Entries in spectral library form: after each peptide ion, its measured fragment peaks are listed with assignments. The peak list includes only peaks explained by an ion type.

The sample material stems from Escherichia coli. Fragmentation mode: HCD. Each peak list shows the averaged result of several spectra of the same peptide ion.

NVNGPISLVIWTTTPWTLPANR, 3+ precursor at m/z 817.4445
175.120 73 y(1)
186.124 285 a(2)
197.130 51 int TL-H2O
199.108 66 int TP
214.120 135 b(2)
215.140 200 int TL
284.138 101 int PW
360.195 94 y(3)
383.232 184 int TLPA
440.232 63 y(4)-NH3
457.255 368 y(4)
477.764 108 y(8)++
570.336 103 y(5)
671.388 234 y(6)
857.457 112 y(7)
894.507 184 b(9)
954.519 999 y(8)
990.567 54 b(10)-NH3
991.566 56 b(10)-NH3 iso1
1007.579 92 b(10)
1055.569 142 y(9)
1156.612 113 y(10)
1257.655 109 y(11)
1443.746 53 y(12)
1444.739 61 y(12) iso1
Estimated probability: 99%

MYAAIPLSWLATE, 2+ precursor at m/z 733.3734
102.055 85 imm. E
104.053 229 imm. M
130.050 79 y(1)-H2O
136.076 338 imm. Y
145.097 78 int AT-CO
148.061 530 y(1)
159.092 389 imm. W
173.092 237 int AT
231.098 156 y(2)-H2O
235.108 65 int YA
249.108 893 y(2)
256.165 174 int AAI
267.116 593 a(2)
274.119 161 int SW
280.167 99 int PLS-H2O
295.111 406 b(2)
298.176 235 int PLS
300.171 68 int WL
302.135 134 y(3)-H2O
306.145 316 int YAA
320.146 79 y(3)
366.148 999 b(3)
409.191 145 a(4)
415.218 86 y(4)-H2O
419.229 109 int YAAI
437.186 692 b(4)
458.240 64 int SWLA
484.255 283 int PLSW
522.273 150 a(5)
550.271 191 b(5)
898.463 170 y(8)-H2O
916.474 238 y(8)
1033.516 103 b(9)
Estimated probability: 99%

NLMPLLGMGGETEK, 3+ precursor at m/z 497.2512
104.053 872 imm. M
129.102 249 y(1)-H2O
130.086 108 y(1)-NH3
147.113 214 y(1)
200.139 461 a(2)
228.135 403 b(2)
258.145 104 y(2)-H2O
276.156 115 y(2)
359.176 360 b(3)
377.203 223 y(3)
456.228 106 b(4)
563.270 152 y(5)
620.289 999 y(6)
751.330 191 y(7)
808.349 454 y(8)
Estimated probability: 99%

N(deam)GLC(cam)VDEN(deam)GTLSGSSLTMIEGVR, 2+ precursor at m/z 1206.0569
171.112 153 int GL
175.119 842 y(1)
187.071 102 int EG
215.084 127 int TM-H2O
217.136 145 int MI-CO
232.111 665 int C(cam)V-CO
233.095 112 int TM
243.132 117 int IE
245.131 163 int MI
258.146 336 a(3)
260.106 314 int C(cam)V
268.129 100 b(3)-H2O
274.124 284 int LC(cam)
286.139 407 b(3)
331.147 151 int GLC(cam)
331.208 999 y(3)
374.173 114 int MIE
375.132 538 int C(cam)VD
418.174 292 a(4)
446.168 500 b(4)
460.253 531 y(4)
545.239 226 b(5)
573.338 336 y(5)
704.378 364 y(6)
805.423 409 y(7)
1005.537 267 y(9)
1149.591 699 y(11)
1236.624 890 y(12)
1349.708 464 y(13)
1450.757 316 y(14)
1489.766 125 y(15)-H2O
1507.781 796 y(15)
1622.807 697 y(16)
1751.851 252 y(17)
1866.876 417 y(18)
Estimated probability: 99%